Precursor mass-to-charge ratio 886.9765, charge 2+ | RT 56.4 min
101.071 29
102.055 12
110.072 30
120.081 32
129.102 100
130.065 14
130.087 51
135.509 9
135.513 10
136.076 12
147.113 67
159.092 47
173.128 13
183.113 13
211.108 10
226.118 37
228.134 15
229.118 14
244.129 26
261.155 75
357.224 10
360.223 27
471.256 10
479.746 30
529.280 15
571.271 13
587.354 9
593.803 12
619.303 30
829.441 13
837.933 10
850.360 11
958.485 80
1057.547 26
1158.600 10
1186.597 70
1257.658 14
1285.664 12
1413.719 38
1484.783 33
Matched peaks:
* 101.071 = imm Q
* 102.055 = imm E
* 129.102 = y1-H2O
* 130.087 = y1-NH3
* 147.113 = y1
* 173.128 = a2
* 183.113 = b2-H2O
* 211.108 = int. EV-H2O
* 228.134 = int. VQ
* 229.118 = int. EV
* 244.129 = y2-NH3
* 261.155 = y2
* 357.224 = b3
* 360.223 = y3
* 471.256 = y4-NH3
* 479.746 = b8(2+)
* 529.280 = b9(2+)
* 587.354 = y5
* 593.803 = b10(2+)
* 619.303 = b5
* 829.441 = b7
* 958.485 = b8
* 1057.547 = b9
* 1158.600 = a10
* 1186.597 = b10
* 1285.664 = b11
* 1413.719 = b12
Candidate peptides:
1. TVRMMPIEVEVQVNK (almost certain, 99%)
PTMs: none; Mass error: +3.4 ppm; Share of listed intensity explained: 75%; Bonds covered: 10 of 14; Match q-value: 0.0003; Neutral mass: 1771.938 Da

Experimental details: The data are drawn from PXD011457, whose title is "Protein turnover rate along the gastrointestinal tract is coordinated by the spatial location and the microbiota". Derived from Mus musculus. Experimental condition: fraction: SAX fraction pH 3. The protein sample was treated with trypsin for digestion. Peptide fragmentation: HCD.